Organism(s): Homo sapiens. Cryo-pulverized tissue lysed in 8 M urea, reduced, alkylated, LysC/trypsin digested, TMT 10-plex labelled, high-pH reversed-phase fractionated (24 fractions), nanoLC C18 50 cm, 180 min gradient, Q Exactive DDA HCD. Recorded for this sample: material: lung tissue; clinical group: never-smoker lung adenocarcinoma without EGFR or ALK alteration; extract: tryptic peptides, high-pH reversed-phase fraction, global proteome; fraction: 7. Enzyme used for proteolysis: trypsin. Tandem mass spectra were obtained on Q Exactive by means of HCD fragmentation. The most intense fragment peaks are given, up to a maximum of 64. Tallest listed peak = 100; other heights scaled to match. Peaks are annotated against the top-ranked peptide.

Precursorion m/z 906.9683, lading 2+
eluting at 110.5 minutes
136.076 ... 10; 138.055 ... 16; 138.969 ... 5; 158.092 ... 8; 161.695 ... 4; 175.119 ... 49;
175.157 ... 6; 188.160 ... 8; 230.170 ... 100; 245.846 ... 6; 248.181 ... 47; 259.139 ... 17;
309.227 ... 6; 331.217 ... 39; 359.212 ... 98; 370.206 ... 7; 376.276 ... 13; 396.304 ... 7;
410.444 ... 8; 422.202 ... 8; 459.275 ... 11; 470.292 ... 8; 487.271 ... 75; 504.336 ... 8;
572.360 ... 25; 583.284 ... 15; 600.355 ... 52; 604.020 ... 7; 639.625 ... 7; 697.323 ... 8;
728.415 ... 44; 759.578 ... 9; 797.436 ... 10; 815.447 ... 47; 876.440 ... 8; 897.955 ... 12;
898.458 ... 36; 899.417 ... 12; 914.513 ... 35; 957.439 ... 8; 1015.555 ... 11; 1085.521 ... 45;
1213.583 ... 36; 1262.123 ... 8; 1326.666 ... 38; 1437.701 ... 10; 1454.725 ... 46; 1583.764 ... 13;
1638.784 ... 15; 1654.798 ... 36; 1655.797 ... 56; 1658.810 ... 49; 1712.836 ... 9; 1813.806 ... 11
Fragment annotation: y1+ +R (175.119), y5+ (583.284), y6+ +N (697.323), y8+ +TT (899.417), y10+ +SV (1085.521), y11+ +Q (1213.583), y12+ +L (1326.666), y13+ +Q (1454.725), b1+ +(tmt)-E (359.212), b2+ +Q (487.271), b3+ +L (600.355), b4+ +Q (728.415), b5+ +S (815.447), b6+ +V (914.513), b7+ +T (1015.555), y1-NH3+ (158.092), y2-NH3+ (259.139), y3-NH3+ (422.202), y13-NH3+ (1437.701), b5-H2O+ (797.436), a1+ (331.217), a2+ (459.275), a3+ (572.360), p-H2O++ (897.955), p-NH3++ (898.458), QLQ internal (370.206), Y immonium (136.076), whole tag (230.170)
Proposed peptides: {"(tmt)-EQLQSVTTNSGYTR": 0.99}
Mods: a TMT 6/10/11-plex tag on the N-terminus; Molecular formula: C73[13C]4H126N21[15N]O28; Calculated mass: 1811.9216 Da; Error: +0.2 ppm; Backbone bonds with an ion: 10 of 13; Protein: TP53-binding protein 1 (TP53BP1, Q12888); Protein positions: 193-206